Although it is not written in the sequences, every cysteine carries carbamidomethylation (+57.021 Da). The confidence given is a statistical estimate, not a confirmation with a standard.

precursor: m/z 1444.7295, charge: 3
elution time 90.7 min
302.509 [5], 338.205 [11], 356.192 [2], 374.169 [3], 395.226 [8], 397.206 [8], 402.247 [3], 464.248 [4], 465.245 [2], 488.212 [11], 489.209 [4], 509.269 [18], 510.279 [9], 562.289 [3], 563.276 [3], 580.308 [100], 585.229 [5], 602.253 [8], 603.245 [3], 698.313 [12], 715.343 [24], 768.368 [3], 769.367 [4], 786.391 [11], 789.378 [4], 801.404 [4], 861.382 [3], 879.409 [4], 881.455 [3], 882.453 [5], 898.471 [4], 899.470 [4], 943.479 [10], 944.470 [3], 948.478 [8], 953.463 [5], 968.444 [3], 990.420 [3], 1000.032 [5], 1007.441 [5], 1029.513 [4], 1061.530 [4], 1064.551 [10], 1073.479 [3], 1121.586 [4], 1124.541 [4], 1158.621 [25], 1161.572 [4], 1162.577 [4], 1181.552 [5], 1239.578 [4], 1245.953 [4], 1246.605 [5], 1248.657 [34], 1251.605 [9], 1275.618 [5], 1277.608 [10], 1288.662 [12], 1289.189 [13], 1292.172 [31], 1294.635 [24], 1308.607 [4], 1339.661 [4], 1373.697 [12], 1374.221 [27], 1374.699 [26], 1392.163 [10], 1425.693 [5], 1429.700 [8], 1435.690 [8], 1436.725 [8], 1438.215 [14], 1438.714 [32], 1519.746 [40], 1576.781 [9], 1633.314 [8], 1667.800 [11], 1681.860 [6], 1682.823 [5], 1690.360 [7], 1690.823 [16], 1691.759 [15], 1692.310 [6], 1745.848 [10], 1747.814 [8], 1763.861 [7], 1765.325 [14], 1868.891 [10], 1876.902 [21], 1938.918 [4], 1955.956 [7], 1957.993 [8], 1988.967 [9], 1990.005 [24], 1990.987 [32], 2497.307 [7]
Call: (pyro)-QLLGNAPEFNNIYEYSPSALELGQTAVRDPIFYQLYSK (0.90)
Mods: cyclisation to pyroglutamate on the N-terminus; Mass error: +5.5 ppm; Explained intensity: 51%; Bond coverage: 20 of 37; Neutral mass: 4331.167 Da
Fragment annotation: 338.205 is b_3, 356.192 is internal LGNA, 374.169 is internal PEF, 395.226 is b_4, 397.206 is y_3, 488.212 is internal PEFN, 509.269 is b_5, 562.289 is b_6-H2O, 563.276 is b_6-NH3, 580.308 is b_6, 602.253 is internal PEFNN, 789.378 is b_8-NH3, 801.404 is y_6, 943.479 is y_16²⁺, 948.478 is y_7, 953.463 is b_9, 1000.032 is y_17²⁺, 1064.551 is y_18²⁺, 1158.621 is y_9, 1181.552 is b_11, 1248.657 is y_22²⁺, 1277.608 is b_12-NH3, 1292.172 is y_23²⁺, 1294.635 is b_12, 1373.697 is y_24²⁺, 1429.700 is y_25-NH3²⁺, 1438.215 is y_25²⁺, 1438.714 is parent-H2O³⁺, 1519.746 is y_26²⁺, 1633.314 is y_28²⁺, 1690.360 is y_29²⁺, 1763.861 is y_30²⁺, 1876.902 is y_32²⁺, 1988.967 is y_35-H2O²⁺

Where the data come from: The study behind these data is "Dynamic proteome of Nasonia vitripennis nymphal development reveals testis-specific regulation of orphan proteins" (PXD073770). Sampled organism(s): Nasonia vitripennis. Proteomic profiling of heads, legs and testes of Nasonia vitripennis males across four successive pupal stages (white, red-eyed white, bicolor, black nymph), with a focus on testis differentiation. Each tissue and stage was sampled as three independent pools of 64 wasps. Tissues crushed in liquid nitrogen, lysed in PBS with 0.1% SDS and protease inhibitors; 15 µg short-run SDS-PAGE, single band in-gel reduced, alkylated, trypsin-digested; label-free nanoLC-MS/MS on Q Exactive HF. Proteolysis was carried out with trypsin. The measurements were made on Q Exactive HF.